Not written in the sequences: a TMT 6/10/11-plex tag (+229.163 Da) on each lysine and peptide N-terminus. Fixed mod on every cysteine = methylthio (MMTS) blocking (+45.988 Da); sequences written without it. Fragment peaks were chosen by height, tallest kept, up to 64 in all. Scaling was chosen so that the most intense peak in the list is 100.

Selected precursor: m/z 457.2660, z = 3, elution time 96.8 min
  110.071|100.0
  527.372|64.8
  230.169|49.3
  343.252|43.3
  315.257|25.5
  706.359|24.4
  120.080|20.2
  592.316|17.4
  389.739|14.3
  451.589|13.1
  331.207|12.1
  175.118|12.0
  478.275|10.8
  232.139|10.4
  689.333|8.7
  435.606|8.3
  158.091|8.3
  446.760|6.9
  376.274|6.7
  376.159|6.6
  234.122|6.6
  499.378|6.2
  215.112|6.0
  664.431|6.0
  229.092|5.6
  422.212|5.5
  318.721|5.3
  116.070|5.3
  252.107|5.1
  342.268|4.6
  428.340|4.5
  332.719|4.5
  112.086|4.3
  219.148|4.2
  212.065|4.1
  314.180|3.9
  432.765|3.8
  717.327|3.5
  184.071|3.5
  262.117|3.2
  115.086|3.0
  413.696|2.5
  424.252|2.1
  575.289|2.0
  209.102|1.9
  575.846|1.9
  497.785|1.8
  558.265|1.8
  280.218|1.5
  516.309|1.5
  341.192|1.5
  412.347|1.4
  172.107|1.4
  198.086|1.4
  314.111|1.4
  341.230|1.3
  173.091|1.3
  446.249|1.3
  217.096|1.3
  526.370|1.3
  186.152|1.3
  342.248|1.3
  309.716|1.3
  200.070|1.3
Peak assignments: y1 +R (175.118), y2 +G (232.139), y3 +V (331.207), y4 +F (478.275), y5 +N (592.316), y6 +N (706.359), y7^2+ +H (422.212), b1 +I (343.252), b3 +LA (527.372), b4 +H (664.431), b4^2+ (332.719), b5^2+ +N (389.739), b6^2+ +N (446.760), y1-17 (158.091), y2-17 (215.112), y3-17 (314.180), y5-17 (575.289), y6-17 (689.333), y7-17^2+ (413.696), a1 (315.257), a2 (428.340), a3 (499.378), prec-17^3+ (451.589), int. AH (209.102), int. NN (229.092), int. NF-28 (234.122), int. HN (252.107), int. NF (262.117), int. NNF (376.159), H immonium (110.071), R-17 immonium (112.086), F immonium (120.080), cleaved tag (230.169)
Putative IDs:
#1 ILAHNNFVGR (prob. 99%)
Monoisotopic mass: 1368.7829 Da | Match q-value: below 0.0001 | Measured neutral mass: 1368.776 Da | Residues whose order the peaks leave open: L2-A3

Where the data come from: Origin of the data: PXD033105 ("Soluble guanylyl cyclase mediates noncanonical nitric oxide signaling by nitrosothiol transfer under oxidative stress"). The study covers Mus musculus and Rattus norvegicus. The proteins were cleaved with trypsin. Acquisition was done on Q Exactive HF.